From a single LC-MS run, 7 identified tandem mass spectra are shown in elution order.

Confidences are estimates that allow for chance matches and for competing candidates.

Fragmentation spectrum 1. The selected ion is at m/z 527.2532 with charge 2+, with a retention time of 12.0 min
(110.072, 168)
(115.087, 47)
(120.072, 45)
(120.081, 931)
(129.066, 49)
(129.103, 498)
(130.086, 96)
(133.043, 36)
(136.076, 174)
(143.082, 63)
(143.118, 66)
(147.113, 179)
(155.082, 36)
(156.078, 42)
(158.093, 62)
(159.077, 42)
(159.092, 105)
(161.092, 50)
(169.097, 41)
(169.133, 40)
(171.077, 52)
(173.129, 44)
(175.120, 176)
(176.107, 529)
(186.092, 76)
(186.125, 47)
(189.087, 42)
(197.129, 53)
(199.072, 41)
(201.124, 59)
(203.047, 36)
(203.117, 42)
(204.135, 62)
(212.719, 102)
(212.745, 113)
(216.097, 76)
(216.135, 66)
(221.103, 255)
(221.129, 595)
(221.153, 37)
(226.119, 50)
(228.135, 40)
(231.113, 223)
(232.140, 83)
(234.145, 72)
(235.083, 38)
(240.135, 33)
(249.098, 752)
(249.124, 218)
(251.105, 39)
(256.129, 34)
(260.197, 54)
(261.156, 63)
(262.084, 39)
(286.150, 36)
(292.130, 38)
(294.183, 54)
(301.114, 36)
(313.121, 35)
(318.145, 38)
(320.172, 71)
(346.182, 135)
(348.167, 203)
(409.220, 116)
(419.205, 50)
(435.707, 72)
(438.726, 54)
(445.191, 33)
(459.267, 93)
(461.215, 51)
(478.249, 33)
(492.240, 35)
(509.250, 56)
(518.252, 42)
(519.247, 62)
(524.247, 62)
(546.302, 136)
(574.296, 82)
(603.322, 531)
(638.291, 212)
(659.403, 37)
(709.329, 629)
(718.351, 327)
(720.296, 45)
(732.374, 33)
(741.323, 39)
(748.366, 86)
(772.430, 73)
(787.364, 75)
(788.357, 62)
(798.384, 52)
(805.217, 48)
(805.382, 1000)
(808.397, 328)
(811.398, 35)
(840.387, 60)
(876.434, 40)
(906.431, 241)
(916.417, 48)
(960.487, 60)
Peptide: FTSDGSINGR
Match confidence: 0.99
Modifications: none | Neutral mass: 1052.492 Da
Peak annotations: 805.382 y_8, 120.081 immonium F, 221.129 a_2, 603.322 y_6, 718.351 y_7, 906.431 y_9, 231.113 b_2-H2O, 249.124 b_2, 175.120 y_1, 546.302 y_5, 346.182 y_3, 459.267 y_4, 232.140 y_2, 787.364 y_8-H2O, 158.093 y_1-NH3, 788.357 y_8-NH3, 518.252 precursor-H2O++, 318.145 b_3-H2O

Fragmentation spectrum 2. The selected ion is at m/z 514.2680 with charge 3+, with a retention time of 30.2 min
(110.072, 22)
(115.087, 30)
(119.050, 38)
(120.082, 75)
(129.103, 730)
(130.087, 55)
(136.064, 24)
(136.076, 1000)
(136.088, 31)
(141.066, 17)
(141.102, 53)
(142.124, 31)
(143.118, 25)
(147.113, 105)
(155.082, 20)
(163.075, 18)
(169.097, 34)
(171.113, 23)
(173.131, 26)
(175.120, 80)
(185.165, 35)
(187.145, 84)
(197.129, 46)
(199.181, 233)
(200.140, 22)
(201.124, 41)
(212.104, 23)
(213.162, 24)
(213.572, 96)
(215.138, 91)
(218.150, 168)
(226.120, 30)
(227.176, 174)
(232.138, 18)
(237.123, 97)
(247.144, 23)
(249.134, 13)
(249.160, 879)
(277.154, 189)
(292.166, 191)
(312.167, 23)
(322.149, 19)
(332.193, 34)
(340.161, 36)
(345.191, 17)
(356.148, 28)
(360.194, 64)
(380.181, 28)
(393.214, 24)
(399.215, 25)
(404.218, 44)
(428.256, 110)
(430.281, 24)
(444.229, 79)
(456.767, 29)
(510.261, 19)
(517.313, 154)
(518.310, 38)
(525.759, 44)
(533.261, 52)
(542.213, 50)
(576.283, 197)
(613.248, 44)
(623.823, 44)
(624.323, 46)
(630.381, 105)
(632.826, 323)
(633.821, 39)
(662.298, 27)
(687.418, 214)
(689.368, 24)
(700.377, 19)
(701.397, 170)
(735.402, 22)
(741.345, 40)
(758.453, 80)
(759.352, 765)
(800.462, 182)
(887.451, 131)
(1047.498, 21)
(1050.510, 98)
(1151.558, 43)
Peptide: YIITYKPEEGEAK
Match confidence: 0.99
Modifications: none | Neutral mass: 1539.782 Da
Peak annotations: 136.076 immonium Y, 249.160 a_2, 759.352 y_7, 129.103 y_1-H2O, 632.826 y_11++, 199.181 II-CO internal, 576.283 y_10++, 292.166 YK internal, 277.154 b_2, 227.176 II internal, 218.150 y_2, 887.451 y_8, 147.113 y_1, 1050.510 y_9, 215.138 IT internal, 187.145 IT-CO internal, 444.229 y_8++, 130.087 y_1-NH3, 533.261 y_5, 542.213 PEEGE internal, 197.129 IT-H2O internal, 624.323 y_11-H2O++ isotope, 404.218 y_4, 613.248 PEEGEA internal, 623.823 y_11-H2O++, 525.759 y_9++, 1151.558 y_10, 201.124 y_2-NH3, 741.345 y_7-H2O, 380.181 y_7++, 356.148 PEE internal, 662.298 y_6, 689.368 y_12++, 393.214 TYK internal, 200.140 y_2-H2O

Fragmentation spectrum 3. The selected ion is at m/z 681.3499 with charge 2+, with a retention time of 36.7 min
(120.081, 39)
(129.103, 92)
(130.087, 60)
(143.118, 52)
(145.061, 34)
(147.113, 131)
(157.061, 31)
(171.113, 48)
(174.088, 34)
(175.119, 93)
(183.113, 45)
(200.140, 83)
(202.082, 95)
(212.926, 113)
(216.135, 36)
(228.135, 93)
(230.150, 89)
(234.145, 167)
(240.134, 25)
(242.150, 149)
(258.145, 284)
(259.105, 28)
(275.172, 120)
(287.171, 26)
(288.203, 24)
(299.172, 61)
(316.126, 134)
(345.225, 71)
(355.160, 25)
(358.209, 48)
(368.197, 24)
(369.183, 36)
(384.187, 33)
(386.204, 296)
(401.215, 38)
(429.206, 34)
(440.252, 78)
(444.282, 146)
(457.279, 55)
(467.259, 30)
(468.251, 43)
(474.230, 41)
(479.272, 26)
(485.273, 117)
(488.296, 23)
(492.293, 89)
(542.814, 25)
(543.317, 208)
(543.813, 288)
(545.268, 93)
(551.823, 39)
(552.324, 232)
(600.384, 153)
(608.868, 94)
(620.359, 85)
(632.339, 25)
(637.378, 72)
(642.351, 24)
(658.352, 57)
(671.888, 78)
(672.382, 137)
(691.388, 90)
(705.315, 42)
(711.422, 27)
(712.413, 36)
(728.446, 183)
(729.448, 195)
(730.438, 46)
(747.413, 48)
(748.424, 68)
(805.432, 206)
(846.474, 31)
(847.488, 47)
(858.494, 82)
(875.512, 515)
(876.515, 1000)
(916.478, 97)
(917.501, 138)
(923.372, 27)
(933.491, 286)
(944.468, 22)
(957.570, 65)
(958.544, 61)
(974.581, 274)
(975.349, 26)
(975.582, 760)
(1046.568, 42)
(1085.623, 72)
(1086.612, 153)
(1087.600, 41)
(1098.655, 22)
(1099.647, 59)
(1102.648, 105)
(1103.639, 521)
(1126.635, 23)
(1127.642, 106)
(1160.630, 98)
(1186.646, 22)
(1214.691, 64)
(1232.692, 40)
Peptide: NSGGIQNAQFGIR
Match confidence: 0.90
Modifications: none | Neutral mass: 1360.685 Da
Peak annotations: 933.491 y_8, 805.432 y_7, 316.126 b_4, 202.082 b_2, 175.119 y_1, 691.388 y_6, 492.293 y_4, 620.359 y_5, 345.225 y_3, 1046.568 y_9, 120.081 immonium F, 401.215 a_5, 174.088 a_2, 429.206 b_5, 259.105 b_3, 288.203 y_2
Further peaks fit a co-eluting peptide: SGIQVFQRPLSK, 2+, precursor 680.39. Ions: 145.061 b_2, 147.113 y_1, 234.145 y_2, 258.145 b_3, 386.204 b_4, 444.282 y_4, 485.273 b_5, 600.384 y_5, 632.339 b_6, 728.446 y_6, 875.512 y_7, 974.581 y_8, 1126.635 b_10

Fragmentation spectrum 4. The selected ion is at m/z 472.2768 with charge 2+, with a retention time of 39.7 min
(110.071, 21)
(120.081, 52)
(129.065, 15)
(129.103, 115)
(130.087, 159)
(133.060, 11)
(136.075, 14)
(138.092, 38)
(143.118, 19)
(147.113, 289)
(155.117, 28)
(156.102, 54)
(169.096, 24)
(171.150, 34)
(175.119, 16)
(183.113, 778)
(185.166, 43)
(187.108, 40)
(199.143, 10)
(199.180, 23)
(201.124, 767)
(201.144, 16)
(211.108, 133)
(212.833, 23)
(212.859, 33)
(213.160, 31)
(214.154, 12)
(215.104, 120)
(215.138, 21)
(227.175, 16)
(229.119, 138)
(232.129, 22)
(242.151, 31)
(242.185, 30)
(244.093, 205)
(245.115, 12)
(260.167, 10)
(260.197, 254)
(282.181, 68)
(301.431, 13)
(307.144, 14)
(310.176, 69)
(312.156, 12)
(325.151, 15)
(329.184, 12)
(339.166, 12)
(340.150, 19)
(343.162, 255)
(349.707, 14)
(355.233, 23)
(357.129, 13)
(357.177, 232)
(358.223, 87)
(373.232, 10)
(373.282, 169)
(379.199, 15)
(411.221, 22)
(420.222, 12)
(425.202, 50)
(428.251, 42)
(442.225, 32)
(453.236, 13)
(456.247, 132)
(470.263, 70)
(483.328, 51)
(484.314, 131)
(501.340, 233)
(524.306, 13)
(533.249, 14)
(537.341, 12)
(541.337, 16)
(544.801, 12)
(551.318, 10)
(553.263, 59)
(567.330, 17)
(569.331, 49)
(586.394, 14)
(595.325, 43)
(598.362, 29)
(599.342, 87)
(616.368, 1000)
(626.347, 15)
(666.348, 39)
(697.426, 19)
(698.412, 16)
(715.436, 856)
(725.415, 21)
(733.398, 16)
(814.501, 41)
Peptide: EVVDQLLK
Match confidence: 0.99
Modifications: none | Neutral mass: 942.539 Da
Peak annotations: 616.368 y_5, 715.436 y_6, 201.124 a_2, 147.113 y_1, 343.162 VDQ internal, 260.197 y_2, 501.340 y_4, 357.177 DQL internal, 244.093 DQ internal, 373.282 y_3, 130.087 y_1-NH3, 229.119 b_2, 211.108 b_2-H2O, 456.247 VDQL internal, 484.314 y_4-NH3, 215.104 VD internal, 129.103 y_1-H2O, 358.223 y_6++, 599.342 y_5-NH3, 470.263 DQLL internal, 310.176 b_3-H2O, 553.263 b_5-H2O, 483.328 y_4-H2O, 425.202 b_4-H2O, 814.501 y_7, 187.108 VD-CO internal, 666.348 b_6-H2O, 171.150 VV-CO internal, 242.151 QL internal, 242.185 y_2-H2O, 598.362 y_5-H2O, 199.180 LL-CO internal, 355.233 QLL internal, 697.426 y_6-H2O, 698.412 y_6-NH3, 227.175 LL internal, 349.707 y_6-NH3++, 214.154 QL-CO internal, 199.143 VV internal

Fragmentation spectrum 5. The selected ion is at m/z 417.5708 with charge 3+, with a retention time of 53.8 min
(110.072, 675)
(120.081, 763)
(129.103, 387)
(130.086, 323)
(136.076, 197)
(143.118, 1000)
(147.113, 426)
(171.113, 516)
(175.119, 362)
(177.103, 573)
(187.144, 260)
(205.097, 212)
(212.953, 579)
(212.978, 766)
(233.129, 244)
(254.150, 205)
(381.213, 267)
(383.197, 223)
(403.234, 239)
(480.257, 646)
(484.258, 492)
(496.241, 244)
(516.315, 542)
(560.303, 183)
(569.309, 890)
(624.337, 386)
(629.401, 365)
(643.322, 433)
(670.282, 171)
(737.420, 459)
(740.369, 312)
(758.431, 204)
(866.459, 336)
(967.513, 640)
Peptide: IGLTELKDFSK
Match confidence: 0.99
Modifications: none | Neutral mass: 1249.691 Da
Peak annotations: 143.118 a_2, 569.309 y_10++, 120.081 immonium F, 967.513 y_8, 171.113 b_2, 484.258 y_8++, 737.420 y_6, 147.113 y_1, 129.103 y_1-H2O, 624.337 y_5, 866.459 y_7, 130.086 y_1-NH3, 381.213 y_3, 496.241 y_4, 560.303 y_10-H2O++

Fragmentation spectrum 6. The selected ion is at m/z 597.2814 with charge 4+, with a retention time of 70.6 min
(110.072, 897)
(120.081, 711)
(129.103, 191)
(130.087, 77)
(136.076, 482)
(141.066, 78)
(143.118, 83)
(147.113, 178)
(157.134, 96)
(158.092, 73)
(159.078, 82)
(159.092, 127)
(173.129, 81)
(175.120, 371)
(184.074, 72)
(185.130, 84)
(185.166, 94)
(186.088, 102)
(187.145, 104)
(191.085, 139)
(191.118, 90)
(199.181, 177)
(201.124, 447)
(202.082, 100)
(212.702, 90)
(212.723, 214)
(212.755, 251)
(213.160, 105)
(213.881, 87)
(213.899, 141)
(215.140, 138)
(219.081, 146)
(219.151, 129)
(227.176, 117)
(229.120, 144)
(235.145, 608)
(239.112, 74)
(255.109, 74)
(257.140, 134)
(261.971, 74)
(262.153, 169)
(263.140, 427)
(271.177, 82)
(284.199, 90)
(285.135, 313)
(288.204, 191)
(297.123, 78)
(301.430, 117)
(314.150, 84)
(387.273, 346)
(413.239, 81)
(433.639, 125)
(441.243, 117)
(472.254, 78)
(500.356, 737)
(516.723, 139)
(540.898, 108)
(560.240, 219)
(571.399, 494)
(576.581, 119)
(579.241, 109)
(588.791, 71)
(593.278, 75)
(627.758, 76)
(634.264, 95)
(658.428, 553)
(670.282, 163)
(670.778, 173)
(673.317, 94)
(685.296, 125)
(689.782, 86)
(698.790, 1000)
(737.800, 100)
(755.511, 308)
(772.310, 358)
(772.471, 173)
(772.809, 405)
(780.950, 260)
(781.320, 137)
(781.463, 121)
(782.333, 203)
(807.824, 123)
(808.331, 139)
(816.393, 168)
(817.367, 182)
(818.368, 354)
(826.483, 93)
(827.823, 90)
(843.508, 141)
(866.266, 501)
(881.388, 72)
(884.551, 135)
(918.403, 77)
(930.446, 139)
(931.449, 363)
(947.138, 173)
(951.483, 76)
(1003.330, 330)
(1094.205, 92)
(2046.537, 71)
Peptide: HFSDFFHNSYGGM[Oxidation]ANSALVIR
Match confidence: 0.99
Modifications: oxidation on M13 | Neutral mass: 2385.096 Da
Peak annotations: 698.790 b_12++, 110.072 immonium H, 500.356 y_4, 120.081 immonium F, 658.428 y_6, 571.399 y_5, 136.076 immonium Y, 772.809 b_13++ isotope, 175.120 y_1, 772.310 b_13++, 387.273 y_3, 285.135 b_2, 560.240 b_9++, 288.204 y_2, 772.471 y_7, 670.282 b_11++, 219.081 M[Oxidation]A internal, 843.508 y_8, 808.331 b_14++ isotope, 191.085 M[Oxidation]A-CO internal, 516.723 b_8++, 257.140 a_2, 807.824 b_14++, 213.160 LV internal, 186.088 AN internal, 202.082 NS internal, 157.134 AL-CO internal, 634.264 b_5, 185.166 LV-CO internal, 826.483 y_8-NH3, 284.199 ALV internal, 689.782 b_12-H2O++, 185.130 AL internal, 271.177 y_2-NH3, 159.078 SA internal, 141.066 SA-H2O internal, 158.092 y_1-NH3, 184.074 NS-H2O internal

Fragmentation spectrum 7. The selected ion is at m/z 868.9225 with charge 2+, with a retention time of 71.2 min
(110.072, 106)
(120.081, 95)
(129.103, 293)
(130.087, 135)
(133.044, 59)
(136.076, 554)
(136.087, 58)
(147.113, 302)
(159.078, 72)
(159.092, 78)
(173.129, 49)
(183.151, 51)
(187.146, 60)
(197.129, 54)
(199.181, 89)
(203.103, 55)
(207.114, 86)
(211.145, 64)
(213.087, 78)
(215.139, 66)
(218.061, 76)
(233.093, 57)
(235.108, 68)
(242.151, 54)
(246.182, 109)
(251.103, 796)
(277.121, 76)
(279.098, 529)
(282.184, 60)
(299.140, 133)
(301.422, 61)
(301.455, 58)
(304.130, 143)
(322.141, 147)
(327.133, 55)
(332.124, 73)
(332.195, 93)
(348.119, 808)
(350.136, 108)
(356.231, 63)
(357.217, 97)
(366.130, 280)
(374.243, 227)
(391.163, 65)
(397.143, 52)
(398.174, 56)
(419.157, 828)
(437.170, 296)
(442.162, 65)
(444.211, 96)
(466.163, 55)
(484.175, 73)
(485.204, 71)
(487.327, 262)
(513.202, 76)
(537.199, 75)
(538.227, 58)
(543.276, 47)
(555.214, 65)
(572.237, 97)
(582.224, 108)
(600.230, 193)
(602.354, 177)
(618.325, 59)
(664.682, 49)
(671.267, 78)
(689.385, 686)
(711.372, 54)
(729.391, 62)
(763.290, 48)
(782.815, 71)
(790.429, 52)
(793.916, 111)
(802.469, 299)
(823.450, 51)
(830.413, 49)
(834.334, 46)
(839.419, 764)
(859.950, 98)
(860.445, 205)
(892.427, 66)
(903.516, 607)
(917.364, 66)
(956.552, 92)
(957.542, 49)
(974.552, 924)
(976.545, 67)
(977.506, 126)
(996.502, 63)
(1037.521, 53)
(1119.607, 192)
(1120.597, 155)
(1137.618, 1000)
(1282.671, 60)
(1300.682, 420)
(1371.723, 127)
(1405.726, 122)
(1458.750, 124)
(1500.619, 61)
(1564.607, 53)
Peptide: DYSAYYATISDLQVK
Match confidence: 0.99
Modifications: none | Neutral mass: 1735.830 Da
Peak annotations: 1137.618 y_10, 974.552 y_9, 419.157 b_4-H2O, 348.119 b_3-H2O, 251.103 a_2, 689.385 y_6, 903.516 y_8, 136.076 immonium Y, 279.098 b_2, 1300.682 y_11, 147.113 y_1, 802.469 y_7, 437.170 b_4, 129.103 y_1-H2O, 366.130 b_3, 487.327 y_4, 374.243 y_3, 600.230 b_5, 1119.607 y_10-H2O, 602.354 y_5, 1120.597 y_10-NH3, 322.141 YSA internal, 304.130 YSA-H2O internal, 130.087 y_1-NH3, 299.140 YY-CO internal, 1371.723 y_12, 1458.750 y_13, 246.182 y_2, 582.224 b_5-H2O, 357.217 y_3-NH3, 572.237 a_5, 444.211 SDLQ internal, 956.552 y_9-H2O, 207.114 AY-CO internal, 159.078 SA internal, 485.204 YSAY internal, 235.108 AY internal, 215.139 TI internal, 917.364 b_8-H2O, 356.231 y_3-H2O, 1282.671 y_11-H2O, 187.146 TI-CO internal, 398.174 AYY internal, 327.133 YY internal, 197.129 TI-H2O internal, 242.151 LQ internal, 763.290 b_6, 834.334 b_7

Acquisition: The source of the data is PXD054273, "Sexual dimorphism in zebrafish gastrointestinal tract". This one is from Danio rerio. The sample: material: gastrointestinal tract. Digestion of the proteins employed trypsin. Spectra were recorded on Q Exactive HF using HCD fragmentation.